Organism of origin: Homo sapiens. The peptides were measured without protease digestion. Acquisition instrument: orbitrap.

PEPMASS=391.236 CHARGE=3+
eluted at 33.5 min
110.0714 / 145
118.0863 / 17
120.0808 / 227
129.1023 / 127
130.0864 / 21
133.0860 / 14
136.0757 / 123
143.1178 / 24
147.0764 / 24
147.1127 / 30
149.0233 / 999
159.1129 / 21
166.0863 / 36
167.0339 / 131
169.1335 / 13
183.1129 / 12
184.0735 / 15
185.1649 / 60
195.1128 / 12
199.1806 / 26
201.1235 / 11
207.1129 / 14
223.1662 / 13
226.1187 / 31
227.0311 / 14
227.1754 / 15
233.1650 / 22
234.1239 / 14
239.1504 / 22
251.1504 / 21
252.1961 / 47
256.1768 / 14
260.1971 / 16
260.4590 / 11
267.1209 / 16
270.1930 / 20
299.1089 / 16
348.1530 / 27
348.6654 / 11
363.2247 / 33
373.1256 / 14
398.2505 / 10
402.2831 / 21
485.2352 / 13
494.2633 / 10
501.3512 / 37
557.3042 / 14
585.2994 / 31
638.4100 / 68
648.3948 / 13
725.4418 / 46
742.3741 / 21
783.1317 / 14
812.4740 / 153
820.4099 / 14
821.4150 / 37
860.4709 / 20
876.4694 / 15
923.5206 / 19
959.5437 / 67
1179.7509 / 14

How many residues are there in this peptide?
Number of residues: 10.

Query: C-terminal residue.
V = valine.

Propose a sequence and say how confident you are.
VLFSSHVRKV, probability 0.99

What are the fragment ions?
110.0714 -> H immonium; 118.0863 -> y1; 120.0808 -> F immonium; 185.1649 -> a2; 363.2247 -> y6(2+); 402.2831 -> y3; 501.3512 -> y4; 638.4100 -> y5; 725.4418 -> y6; 812.4740 -> y7; 959.5437 -> y8

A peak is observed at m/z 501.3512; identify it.
The peak at m/z 501.3512 comes from y4, that is, the last 4 residues (VRKV), charge 1+.

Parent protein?
Unconventional myosin-Ig (MYO1G, B0I1T2), residues 869 to 878.

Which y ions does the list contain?
y1, y3, y4, y5, y6, y7 and y8.